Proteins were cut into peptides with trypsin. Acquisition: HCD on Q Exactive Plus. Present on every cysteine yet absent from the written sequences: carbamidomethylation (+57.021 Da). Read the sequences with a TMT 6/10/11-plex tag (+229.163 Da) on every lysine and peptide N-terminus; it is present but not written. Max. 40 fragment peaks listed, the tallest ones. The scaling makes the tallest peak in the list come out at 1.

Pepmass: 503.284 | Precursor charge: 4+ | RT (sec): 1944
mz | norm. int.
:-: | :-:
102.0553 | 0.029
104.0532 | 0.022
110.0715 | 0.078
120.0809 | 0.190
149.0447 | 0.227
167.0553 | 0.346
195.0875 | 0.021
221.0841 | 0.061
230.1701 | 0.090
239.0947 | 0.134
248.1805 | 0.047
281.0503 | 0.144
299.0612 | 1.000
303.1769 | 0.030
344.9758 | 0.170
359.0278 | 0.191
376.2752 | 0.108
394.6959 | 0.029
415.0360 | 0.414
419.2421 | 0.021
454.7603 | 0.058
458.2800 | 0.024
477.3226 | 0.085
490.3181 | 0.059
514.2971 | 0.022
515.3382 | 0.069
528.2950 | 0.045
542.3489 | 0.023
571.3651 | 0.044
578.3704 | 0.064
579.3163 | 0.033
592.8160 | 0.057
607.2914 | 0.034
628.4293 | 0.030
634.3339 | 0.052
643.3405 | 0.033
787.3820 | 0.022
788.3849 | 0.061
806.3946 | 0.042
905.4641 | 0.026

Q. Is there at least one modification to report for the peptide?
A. No modifications to list.

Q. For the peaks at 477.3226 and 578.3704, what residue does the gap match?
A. The peaks are 101.0478 apart, matching threonine (T) with residue mass 101.0477.

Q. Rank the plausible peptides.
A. HGAGSVVAFETFTTK
Estimated probability: 0.99

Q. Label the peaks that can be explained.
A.
102.0553 E immonium
110.0715 H immonium
120.0809 F immonium
230.1701 cleaved tag
376.2752 y1
419.2421 b7++
454.7603 b8++
477.3226 y2
528.2950 b9++
578.3704 y3
592.8160 b10++
634.3339 b11-H2O++
643.3405 b11++

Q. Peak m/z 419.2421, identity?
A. m/z 419.2421 is assigned as b7++, that is, the first 7 residues (HGAGSVV), charge 2+.

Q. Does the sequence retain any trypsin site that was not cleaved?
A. Zero.